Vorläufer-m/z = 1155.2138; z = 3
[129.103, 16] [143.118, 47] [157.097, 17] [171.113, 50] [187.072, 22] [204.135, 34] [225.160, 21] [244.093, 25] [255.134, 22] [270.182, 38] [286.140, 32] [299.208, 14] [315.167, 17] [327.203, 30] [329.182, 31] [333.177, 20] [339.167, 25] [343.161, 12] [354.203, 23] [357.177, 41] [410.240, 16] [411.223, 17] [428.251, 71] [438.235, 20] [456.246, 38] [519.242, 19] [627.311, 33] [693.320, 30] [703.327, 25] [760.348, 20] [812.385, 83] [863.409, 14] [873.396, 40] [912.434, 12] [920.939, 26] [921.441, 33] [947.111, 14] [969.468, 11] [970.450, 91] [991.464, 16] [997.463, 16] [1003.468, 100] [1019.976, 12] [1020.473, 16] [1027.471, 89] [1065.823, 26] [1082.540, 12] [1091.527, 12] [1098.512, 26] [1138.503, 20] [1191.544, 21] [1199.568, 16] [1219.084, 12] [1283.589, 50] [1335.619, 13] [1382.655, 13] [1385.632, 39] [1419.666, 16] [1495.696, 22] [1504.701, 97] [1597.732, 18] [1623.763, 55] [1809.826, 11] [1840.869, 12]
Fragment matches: 204.135 (y2+ +GK), 333.177 (y3+ +E), 519.242 (y5+ +GE), 703.327 (y7+ +PS), 760.348 (y8+ +G), 873.396 (y9+ +P(ox)), 970.450 (y10+ +P), 1027.471 (y11+ +G), 1283.589 (y14+ +GAQ), 1382.655 (y15+ +V), 1623.763 (y18+ +PGS), 812.385 (y18++), 1809.826 (y20+ +GE), 1098.512 (y24++), 1191.544 (y26++ +GE), 1419.666 (y31++), 1504.701 (y33++ +P(ox)G), 1597.732 (y35++ +GE), 171.113 (b2+ +GL), 270.182 (b3+ +V), 327.203 (b4+ +G), 456.246 (b5+ +E), 1082.540 (b12+), 1840.869 (b20+), 920.939 (b20++), 969.468 (b21++ +P), 1219.084 (b27++), 129.103 (y1-H2O+), 315.167 (y3-H2O+), 343.161 (y7-H2O++), 1138.503 (y12-NH3+), 1495.696 (y33-H2O++), 438.235 (b5-H2O+), 143.118 (a2+), 299.208 (a4+), 428.251 (a5+), 157.097 (int VG), 187.072 (int GE), 286.140 (int VGE), 921.441 (b20++ isotope)
Call: GLVGEP(ox)GP(ox)AGSKGESGNKGEPGSVGAQGPP(ox)GPSGEEGK, 40%
Measured neutral mass: 3462.620 Da

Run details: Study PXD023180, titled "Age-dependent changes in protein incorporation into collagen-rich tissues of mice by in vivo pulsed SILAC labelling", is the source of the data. Organism(s): Mus musculus. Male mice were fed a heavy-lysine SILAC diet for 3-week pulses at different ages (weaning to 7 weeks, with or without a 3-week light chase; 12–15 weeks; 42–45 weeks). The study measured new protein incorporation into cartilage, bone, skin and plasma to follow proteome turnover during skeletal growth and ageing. Conditions of this sample: treatment: pulsed SILAC heavy lysine diet. Digest: trypsin. Spectra were acquired by HCD fragmentation.